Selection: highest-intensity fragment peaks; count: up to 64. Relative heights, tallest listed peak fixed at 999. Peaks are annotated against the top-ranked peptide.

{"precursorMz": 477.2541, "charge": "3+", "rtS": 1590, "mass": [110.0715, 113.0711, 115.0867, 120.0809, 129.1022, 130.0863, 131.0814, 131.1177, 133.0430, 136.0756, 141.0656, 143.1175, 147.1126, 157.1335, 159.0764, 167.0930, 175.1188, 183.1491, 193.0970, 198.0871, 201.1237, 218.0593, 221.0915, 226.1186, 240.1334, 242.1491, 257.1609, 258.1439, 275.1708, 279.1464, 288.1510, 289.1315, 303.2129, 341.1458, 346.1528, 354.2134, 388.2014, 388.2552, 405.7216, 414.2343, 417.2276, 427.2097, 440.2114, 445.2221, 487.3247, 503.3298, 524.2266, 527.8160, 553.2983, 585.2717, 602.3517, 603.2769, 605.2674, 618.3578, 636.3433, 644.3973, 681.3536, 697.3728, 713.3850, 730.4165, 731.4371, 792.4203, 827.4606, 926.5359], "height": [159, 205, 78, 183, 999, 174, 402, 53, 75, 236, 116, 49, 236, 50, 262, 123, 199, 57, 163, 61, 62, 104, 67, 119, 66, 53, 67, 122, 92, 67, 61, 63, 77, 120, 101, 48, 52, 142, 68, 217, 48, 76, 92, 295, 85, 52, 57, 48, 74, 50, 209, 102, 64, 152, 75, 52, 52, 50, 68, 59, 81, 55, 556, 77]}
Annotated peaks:
- 147.1126: y_1 +K
- 275.1708: y_2 +Q
- 388.2552: y_3 +L
- 487.3247: y_4 +V
- 602.3517: y_5 +D
- 730.4165: y_6 +Q
- 827.4606: y_7 +P
- 414.2343: y_7²⁺
- 926.5359: y_8 +V
- 527.8160: y_9²⁺ +K
- 636.3433: y_11²⁺ +GC(cam)
- 159.0764: b_2 +GT
- 129.1022: y_1-H2O
- 130.0863: y_1-NH3
- 257.1609: y_2-H2O
- 258.1439: y_2-NH3
- 713.3850: y_6-NH3
- 405.7216: y_7-NH3²⁺
- 141.0656: b_2-H2O
- 198.0871: b_3-H2O
- 131.0814: a_2
- 341.1458: int PQD
- 346.1528: int GC(cam)K
- 388.2014: int C(cam)KV
- 440.2114: int VPQD
- 445.2221: int GC(cam)KV
- 553.2983: int PQDVL
- 681.3536: int PQDVLQ
- 133.0430: imm. C(cam)
Shortlist:
  GTGC(cam)KVPQDVLQK (near certain, 99%)
Calculated monoisotopic mass: 1428.7395 Da
Precursor mass error: +0.7 ppm
Matched intensity: 61%
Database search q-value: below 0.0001
Species: Homo sapiens

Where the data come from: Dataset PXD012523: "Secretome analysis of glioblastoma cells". Origin (species): Homo sapiens. Experimental condition: strain: LN308 glioblastoma cell line; material: conditioned medium (secretome); medium: serum-free DMEM; extract: ethanol-precipitated proteins, tryptic digest. enzyme=trypsin. Mass spectrometer Q Exactive, fragmentation HCD.